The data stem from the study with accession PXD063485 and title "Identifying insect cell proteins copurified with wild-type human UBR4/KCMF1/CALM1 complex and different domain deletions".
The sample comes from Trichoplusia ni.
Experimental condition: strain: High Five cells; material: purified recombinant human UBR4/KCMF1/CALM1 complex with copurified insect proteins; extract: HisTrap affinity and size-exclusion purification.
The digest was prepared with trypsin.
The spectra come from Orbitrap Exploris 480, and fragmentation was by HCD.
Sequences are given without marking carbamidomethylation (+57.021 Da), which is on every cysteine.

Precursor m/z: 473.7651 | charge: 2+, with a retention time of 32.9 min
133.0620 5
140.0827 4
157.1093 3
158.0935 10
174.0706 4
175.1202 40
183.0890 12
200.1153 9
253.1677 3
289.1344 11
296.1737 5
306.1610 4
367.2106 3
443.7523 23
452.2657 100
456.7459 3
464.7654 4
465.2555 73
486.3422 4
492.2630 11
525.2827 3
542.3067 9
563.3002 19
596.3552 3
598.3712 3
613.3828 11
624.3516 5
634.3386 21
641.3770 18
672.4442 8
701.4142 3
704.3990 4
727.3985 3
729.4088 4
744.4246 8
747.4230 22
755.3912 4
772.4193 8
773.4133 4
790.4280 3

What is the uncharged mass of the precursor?
945.516 Da [(m/z − 1.00728) × 2].

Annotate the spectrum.
157.1093 y1-H2O; 158.0935 y1-NH3; 175.1202 y1; 200.1153 b1; 289.1344 y2-NH3; 296.1737 b2-NH3; 306.1610 y2; 367.2106 b3-NH3; 464.7654 precursor-H2O++; 465.2555 precursor-NH3++; 492.2630 y4; 525.2827 b5-NH3; 542.3067 b5; 563.3002 y5; 613.3828 a6; 624.3516 b6-NH3; 634.3386 y6; 641.3770 b6; 729.4088 y7-H2O; 744.4246 a7; 747.4230 y7; 755.3912 b7-NH3; 772.4193 b7

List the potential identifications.
1. [Carbamyl]-RLAASVMR - strong

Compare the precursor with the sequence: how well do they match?
m/z calculated: 473.7662. Resulting error: -2.3 ppm.

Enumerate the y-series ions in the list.
y1, y2, y4, y5, y6 and y7.

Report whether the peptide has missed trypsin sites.
After R1; 1 in total.